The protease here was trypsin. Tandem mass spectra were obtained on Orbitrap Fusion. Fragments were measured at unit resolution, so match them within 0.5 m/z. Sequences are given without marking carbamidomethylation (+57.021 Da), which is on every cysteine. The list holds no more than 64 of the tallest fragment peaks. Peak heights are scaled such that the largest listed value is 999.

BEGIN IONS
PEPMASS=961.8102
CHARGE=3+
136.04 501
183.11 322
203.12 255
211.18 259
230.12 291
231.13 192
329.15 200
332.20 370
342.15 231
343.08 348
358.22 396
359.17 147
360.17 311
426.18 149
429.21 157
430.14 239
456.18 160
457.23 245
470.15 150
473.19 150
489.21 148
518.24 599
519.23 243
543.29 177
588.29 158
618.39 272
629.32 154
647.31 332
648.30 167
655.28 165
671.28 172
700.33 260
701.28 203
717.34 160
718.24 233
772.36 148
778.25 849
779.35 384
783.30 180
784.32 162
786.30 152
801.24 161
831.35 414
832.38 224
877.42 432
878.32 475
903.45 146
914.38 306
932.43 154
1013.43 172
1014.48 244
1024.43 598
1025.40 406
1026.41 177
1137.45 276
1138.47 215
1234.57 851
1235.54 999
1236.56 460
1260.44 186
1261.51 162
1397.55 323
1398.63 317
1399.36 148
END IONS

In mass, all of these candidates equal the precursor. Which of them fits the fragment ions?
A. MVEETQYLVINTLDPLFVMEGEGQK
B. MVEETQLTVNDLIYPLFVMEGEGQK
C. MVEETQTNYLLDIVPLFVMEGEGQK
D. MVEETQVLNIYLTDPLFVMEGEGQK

Which one? B, MVEETQLTVNDLIYPLFVMEGEGQK.

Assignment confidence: very high
Assigned peaks: immonium Y 136.04, a2 203.12, y3 332.20, b3-H2O 342.15, b3 360.17, b4 489.21, y5 518.24, y5 isotope 519.23, y6-H2O 629.32, y6 647.31, y6 isotope 648.30, b6-H2O 700.33, b6 718.24, y7 778.25, y7 isotope 779.35, b7 831.35, b7 isotope 832.38, y8 877.42, b8-H2O 914.38, b8 932.43, b9-H2O 1013.43, b9-NH3 1014.48, y9 1024.43, y9 isotope 1025.40, y10 1137.45, y10 isotope 1138.47, y11 1234.57, b11 1260.44, b11 isotope 1261.51, y12 1397.55, y12 isotope 1398.63